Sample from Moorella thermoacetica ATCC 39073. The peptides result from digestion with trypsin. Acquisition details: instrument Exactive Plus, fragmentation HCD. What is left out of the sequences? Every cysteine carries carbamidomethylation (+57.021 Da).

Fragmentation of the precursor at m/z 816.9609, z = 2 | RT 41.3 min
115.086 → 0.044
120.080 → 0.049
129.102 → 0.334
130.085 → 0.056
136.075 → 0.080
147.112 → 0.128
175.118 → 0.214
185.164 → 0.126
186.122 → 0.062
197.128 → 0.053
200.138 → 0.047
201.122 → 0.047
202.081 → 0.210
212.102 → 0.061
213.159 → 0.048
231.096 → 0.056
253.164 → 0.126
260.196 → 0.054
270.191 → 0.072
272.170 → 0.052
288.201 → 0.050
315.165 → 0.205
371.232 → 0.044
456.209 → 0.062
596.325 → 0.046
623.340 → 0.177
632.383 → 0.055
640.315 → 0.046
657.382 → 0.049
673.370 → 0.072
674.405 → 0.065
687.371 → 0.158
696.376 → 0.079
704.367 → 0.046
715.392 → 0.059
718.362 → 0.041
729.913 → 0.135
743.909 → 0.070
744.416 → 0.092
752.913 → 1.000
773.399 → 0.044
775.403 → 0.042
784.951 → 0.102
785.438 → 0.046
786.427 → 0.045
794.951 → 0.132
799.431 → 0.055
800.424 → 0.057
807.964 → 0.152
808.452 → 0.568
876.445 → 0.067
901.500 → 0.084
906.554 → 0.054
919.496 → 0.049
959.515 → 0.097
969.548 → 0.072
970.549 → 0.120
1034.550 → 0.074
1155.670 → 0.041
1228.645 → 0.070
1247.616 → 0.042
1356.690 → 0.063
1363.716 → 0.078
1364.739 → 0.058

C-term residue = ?
K, lysine.

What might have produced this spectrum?
LRTFRPFPTEQIK
Match confidence: 99%

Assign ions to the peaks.
y1 +K	147.11
y2 +I	260.20
y6	715.39
y8 +PF	959.52
y11 +TFR	1363.72
b2 +LR	270.19
b5 +TFR	674.41
b10^2	623.34
b11^2 +Q	687.37
b12^2 +I	743.91
y1-H2O	129.10
y1-NH3	130.09
y3-NH3	371.23
y11-H2O^2	673.37
b2-NH3	253.16
b5-NH3	657.38
b7-NH3	901.50
b10-NH3	1228.65
b11-NH3	1356.69
p-H2O^2	807.96
p-NH3^2	808.45
PTEQ internal	456.21
F immonium	120.08
b12^2+i	744.42
Probable co-eluting peptide: GQTVEEITAATTANAR, charge 2, m/z 816.91; its peaks: y1 175.12, y7 704.37, y8 775.40, y9 876.45, y12 1247.62